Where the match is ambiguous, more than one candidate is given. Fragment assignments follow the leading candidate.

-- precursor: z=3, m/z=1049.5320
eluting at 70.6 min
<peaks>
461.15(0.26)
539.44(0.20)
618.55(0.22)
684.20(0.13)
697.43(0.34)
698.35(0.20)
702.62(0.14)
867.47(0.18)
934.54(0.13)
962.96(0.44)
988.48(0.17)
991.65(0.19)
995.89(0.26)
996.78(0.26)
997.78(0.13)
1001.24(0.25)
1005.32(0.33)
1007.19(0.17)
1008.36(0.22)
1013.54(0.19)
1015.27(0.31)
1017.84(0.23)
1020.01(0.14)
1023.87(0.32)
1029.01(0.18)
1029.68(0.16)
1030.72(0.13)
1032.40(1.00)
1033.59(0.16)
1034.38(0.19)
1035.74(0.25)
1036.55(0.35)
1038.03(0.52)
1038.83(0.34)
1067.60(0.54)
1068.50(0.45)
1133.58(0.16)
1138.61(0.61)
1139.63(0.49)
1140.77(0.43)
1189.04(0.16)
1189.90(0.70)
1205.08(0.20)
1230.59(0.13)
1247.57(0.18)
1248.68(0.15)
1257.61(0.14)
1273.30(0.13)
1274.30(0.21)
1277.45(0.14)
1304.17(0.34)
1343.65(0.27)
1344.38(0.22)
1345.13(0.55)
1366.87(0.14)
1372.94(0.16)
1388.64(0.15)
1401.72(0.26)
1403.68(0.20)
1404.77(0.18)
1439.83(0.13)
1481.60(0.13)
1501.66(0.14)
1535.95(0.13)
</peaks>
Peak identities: 461.15 y4; 539.44 b4; 618.55 b12^2; 697.43 b6; 698.35 b6 13C; 867.47 y7; 934.54 b9-H2O; 1005.32 y17^2; 1067.60 b10; 1068.50 b10 13C; 1133.58 y9; 1138.61 b11; 1139.63 b11 13C; 1205.08 b22^2; 1230.59 y10-NH3; 1247.57 y10; 1248.68 y10 13C; 1343.65 b24^2; 1403.68 y12; 1404.77 y12 13C
Assignment: (cam)-RVIISAPSADAPMFVMGVNHEKYDNSLK (outside chance)
Neutral mass: 3145.574 Da

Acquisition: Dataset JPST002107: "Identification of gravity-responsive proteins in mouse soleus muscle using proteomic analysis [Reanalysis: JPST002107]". Sample species: Mus musculus. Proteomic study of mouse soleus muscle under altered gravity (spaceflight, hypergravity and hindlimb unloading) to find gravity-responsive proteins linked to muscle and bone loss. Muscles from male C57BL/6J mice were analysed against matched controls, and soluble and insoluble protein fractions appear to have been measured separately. Sample details: strain: C57BL/6J; material: soleus muscle; treatment: hypergravity. Cleaved with trypsin. MS instrument: LTQ Orbitrap Elite. Fragments were measured at unit resolution, so match them within 0.5 m/z.